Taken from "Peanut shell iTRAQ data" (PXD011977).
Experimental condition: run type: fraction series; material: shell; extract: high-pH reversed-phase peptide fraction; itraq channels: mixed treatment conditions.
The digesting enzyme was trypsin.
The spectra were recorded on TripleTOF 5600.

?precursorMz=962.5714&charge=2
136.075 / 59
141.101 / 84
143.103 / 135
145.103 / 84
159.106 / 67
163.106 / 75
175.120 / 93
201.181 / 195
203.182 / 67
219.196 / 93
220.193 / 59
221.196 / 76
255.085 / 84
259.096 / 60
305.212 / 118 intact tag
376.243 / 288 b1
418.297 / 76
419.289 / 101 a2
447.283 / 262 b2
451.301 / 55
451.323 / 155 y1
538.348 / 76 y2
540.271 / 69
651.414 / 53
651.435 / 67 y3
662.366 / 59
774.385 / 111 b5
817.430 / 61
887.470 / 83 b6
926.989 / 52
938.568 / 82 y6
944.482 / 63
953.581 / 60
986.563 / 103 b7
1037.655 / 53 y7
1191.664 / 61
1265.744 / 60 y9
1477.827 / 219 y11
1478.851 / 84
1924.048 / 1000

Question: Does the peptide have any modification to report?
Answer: Reportable modification: yes; an iTRAQ 8-plex tag on the N-terminus and an iTRAQ 8-plex tag on K13.

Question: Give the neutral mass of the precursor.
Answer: The value is 1923.128 Da, the product of (m/z − 1.00728) and 2.

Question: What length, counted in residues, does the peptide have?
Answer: Residues: 13.

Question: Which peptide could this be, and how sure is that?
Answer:
1) (itraq8)-AAPDDLVSSILSK(itraq8) [99%]

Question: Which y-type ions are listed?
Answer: y1, y2, y3, y6, y7, y9 and y11.

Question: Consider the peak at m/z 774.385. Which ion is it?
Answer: m/z 774.385 represents b5, namely the first 5 residues (AAPDD), charge 1+.

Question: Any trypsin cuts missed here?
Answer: Zero missed sites.